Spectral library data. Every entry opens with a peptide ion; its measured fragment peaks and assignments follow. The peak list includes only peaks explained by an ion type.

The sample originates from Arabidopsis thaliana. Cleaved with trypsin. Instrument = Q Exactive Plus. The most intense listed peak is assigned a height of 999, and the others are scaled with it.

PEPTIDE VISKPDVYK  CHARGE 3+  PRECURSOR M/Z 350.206
74.061 [64] (y_1++)
84.081 [402] (immonium K-NH3)
86.097 [999] (immonium L/I)
129.103 [970] (y_1-H2O)
130.087 [150] (y_1-NH3)
136.076 [493] (immonium Y)
147.113 [274] (y_1)
185.165 [168] (a_2)
310.177 [47] (y_2)
312.156 [84] (internal PDV)
409.245 [32] (y_3)
621.325 [281] (y_5)
836.454 [59] (y_7)
Certainty: firm, 98%

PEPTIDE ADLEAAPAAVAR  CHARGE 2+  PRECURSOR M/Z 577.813
84.045 [146] (immonium E-H2O)
86.097 [999] (immonium L/I)
88.040 [46] (immonium D)
102.055 [61] (immonium E)
175.119 [212] (y_1)
187.071 [81] (b_2)
240.135 [55] (internal AAP)
300.155 [112] (b_3)
314.171 [63] (internal LEA)
429.200 [58] (b_4)
500.233 [46] (b_5)
584.351 [693] (y_6)
655.389 [235] (y_7)
726.425 [476] (y_8)
855.474 [213] (y_9)
Certainty: firm, 99%

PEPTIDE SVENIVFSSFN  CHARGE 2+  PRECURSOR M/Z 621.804
86.097 [711] (immonium L/I)
87.055 [160] (immonium N)
102.055 [42] (immonium E)
120.081 [904] (immonium F)
133.061 [999] (y_1)
159.112 [235] (a_2)
187.107 [226] (b_2)
200.139 [72] (internal NI-CO)
201.122 [39] (internal VE-CO)
207.112 [168] (internal FS-CO)
219.149 [53] (internal VF-CO)
226.081 [37] (internal EN-H2O)
228.134 [75] (internal NI)
229.117 [64] (internal VE)
235.107 [171] (internal FS)
244.092 [105] (internal EN)
247.144 [67] (internal VF)
263.102 [110] (y_2-NH3)
280.129 [337] (y_2)
304.128 [244] (internal FSS-H2O)
316.151 [68] (b_3)
322.139 [82] (internal FSS)
327.203 [41] (internal NIV)
339.166 [45] (internal ENI-H2O)
349.149 [37] (y_3-H2O)
357.175 [95] (internal ENI)
367.161 [67] (y_3)
412.180 [41] (b_4-H2O)
430.192 [221] (b_4)
454.193 [63] (y_4)
456.242 [43] (internal VENI)
515.281 [95] (a_5)
525.267 [59] (b_5-H2O)
526.248 [91] (b_5-NH3)
543.276 [201] (b_5)
601.257 [85] (y_5)
642.340 [71] (b_6)
Certainty: firm, 99%